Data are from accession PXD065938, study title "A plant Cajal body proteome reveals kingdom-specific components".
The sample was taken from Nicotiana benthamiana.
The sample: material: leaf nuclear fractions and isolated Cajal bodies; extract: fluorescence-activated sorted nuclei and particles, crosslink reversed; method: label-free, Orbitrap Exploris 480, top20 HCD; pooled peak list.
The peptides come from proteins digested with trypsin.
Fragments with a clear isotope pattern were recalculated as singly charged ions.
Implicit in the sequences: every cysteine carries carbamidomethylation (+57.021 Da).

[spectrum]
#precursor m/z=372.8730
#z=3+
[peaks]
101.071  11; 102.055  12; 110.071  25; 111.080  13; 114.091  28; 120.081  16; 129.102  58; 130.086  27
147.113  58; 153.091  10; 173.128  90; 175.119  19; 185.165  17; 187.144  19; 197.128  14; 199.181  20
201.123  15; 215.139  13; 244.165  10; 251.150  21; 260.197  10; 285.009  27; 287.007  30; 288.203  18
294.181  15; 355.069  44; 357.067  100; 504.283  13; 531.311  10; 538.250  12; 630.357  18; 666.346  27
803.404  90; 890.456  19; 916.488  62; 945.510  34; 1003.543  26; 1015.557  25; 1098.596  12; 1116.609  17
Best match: TVLHKDEFK
Confidence: 0.99
Alternatives: none
Modified residues: none
Calculated mass: 1115.5975 Da
Precursor mass error: -0.3 ppm
Share of listed intensity explained: 52%
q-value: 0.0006
From protein: RAN GTPase-activating protein 2 (RanGAP2, A5JGX6)
Position in protein: 462-470
Observed mass: 1115.597 Da
Peak annotations:
y1	147.11
y2	294.18
y4	538.25
y5	666.35
y6	803.40
y7	916.49
y8	1015.56
b2	201.12
y1-H2O	129.10
y1-NH3	130.09
a2	173.13
precursor	1116.61
LH internal	251.15
imm E	102.06
imm H	110.07
imm F	120.08